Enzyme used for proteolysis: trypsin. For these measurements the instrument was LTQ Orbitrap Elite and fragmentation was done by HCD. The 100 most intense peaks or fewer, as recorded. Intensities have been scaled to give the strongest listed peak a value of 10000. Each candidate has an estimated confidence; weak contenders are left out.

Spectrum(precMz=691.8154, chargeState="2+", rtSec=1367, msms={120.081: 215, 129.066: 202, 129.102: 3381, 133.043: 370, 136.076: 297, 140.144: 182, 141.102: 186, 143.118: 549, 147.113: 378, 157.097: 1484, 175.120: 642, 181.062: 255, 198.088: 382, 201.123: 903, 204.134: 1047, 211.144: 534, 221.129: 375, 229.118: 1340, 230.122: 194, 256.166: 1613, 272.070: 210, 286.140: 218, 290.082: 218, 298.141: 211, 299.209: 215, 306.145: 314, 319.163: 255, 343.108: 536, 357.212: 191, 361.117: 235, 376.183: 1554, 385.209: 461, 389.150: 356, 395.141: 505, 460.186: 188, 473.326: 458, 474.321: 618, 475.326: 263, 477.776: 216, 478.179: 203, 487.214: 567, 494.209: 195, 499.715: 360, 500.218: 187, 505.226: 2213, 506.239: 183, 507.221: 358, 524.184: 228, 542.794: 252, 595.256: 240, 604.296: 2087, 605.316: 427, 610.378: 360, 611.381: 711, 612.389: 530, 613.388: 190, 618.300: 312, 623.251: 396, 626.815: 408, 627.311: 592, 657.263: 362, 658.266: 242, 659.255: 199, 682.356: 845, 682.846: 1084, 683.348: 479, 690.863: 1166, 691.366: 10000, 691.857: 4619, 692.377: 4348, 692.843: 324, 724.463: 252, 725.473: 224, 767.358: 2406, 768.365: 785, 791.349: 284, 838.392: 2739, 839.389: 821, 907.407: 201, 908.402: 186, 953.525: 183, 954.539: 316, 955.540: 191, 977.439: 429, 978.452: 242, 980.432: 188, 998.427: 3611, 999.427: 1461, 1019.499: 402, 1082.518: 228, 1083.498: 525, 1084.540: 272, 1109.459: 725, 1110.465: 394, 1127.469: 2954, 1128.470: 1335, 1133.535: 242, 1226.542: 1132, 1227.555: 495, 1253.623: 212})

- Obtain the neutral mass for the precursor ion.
  Neutral mass = 2 × (m/z − 1.00728) = 1381.616 Da.

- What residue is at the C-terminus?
  Lysine, i.e. K.

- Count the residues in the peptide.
  Length: 13 residues.

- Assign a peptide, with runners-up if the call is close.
  GVVEC(+57.02)AYVEGDGK, 99%

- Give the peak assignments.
  129.102 [a2], 133.043 [Imm-C(cam)], 136.076 [Imm-Y], 147.113 [y1], 157.097 [b2], 201.123 [int(VE-CO)], 204.134 [y2], 229.118 [int(VE)], 230.122 [int(VE) isotope], 256.166 [b3], 272.070 [int(EC(+57.02)-H2O)], 286.140 [int(VEG)], 290.082 [int(EC(+57.02))], 319.163 [y3], 343.108 [int(EC(+57.02)A-H2O)], 357.212 [a4], 361.117 [int(EC(+57.02)A)], 376.183 [y4], 385.209 [b4], 389.150 [int(VEC(+57.02))], 395.141 [int(C(+57.02)AY)], 460.186 [int(VEC(+57.02)A)], 487.214 [y5-H2O], 494.209 [int(C(+57.02)AYV)], 499.715 [y9++], 500.218 [y9++ isotope], 505.226 [y5], 524.184 [int(EC(+57.02)AY)], 604.296 [y6], 767.358 [y7], 768.365 [y7 isotope], 838.392 [y8], 839.389 [y8 isotope], 998.427 [y9], 999.427 [y9 isotope], 1109.459 [y10-H2O], 1110.465 [y10-H2O isotope], 1127.469 [y10], 1128.470 [y10 isotope], 1226.542 [y11], 1227.555 [y11 isotope]

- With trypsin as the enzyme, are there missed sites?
  Zero.

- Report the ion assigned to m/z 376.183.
  m/z 376.183 is y4: the last 4 residues (GDGK), charge 1+.